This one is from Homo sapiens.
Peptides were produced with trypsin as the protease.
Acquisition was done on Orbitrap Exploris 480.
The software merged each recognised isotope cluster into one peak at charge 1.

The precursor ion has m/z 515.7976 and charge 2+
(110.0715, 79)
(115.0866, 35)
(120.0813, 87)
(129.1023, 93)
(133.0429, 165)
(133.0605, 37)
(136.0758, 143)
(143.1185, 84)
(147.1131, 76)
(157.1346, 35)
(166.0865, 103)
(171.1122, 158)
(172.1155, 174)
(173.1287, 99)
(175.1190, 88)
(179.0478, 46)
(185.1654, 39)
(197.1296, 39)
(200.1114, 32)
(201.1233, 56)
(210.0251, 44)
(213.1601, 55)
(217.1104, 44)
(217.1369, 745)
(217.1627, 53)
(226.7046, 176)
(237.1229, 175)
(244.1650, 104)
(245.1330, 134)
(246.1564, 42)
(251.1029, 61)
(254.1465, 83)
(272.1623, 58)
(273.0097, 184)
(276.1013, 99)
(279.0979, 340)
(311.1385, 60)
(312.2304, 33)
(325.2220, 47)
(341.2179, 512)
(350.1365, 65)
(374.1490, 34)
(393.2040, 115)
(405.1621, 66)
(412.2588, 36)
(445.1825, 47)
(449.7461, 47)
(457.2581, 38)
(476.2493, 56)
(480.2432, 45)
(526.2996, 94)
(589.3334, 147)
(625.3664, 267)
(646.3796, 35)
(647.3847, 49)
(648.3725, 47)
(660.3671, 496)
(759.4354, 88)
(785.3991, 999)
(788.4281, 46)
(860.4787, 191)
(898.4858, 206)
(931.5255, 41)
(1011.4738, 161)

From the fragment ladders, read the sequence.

The precursor m/z of 515.7976 at charge 2+ translates to a neutral mass of 1029.581 Da.

From the C-terminus, the y series, with water plus one proton (19.018) as its origin:
y1 175.1190: +156.1012 = R
y2 246.1564: +71.0374 = A
y4 476.2493: +230.0929 = a gap that may be E + T, or M + V (this step gives no order)
y5 589.3334: +113.0841 = L/I
y6 660.3671: +71.0337 = A
y7 759.4354: +99.0683 = V
y8 860.4787: +101.0433 = T
y9 931.5255: +71.0468 = A
What is left from the last y ion to MH+: 99.06 = V

b series read N-terminus first; origin at a proton (1.007):
b2 171.1122: +170.1049 = a gap that may be A + V, or G + L/I (this step gives no order)
b3 272.1623: +101.0501 = T

Combined: VATVAL{230.0929}AR. These steps give only the mass of each gap. Any L could be I.

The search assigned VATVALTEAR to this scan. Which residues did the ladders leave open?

The gap of 230.0929 is TE, calculated 230.090.
Calculated mass 1029.582 Da; observed 1029.581 Da.

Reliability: high
Ion assignments: 175.1190 y1, 246.1564 y2, 476.2493 y4, 589.3334 y5, 660.3671 y6, 759.4354 y7, 860.4787 y8, 931.5255 y9, 171.1122 b2, 272.1623 b3, 457.2581 y9-H2O 2+, 254.1465 b3-H2O, 143.1185 a2, 244.1650 a3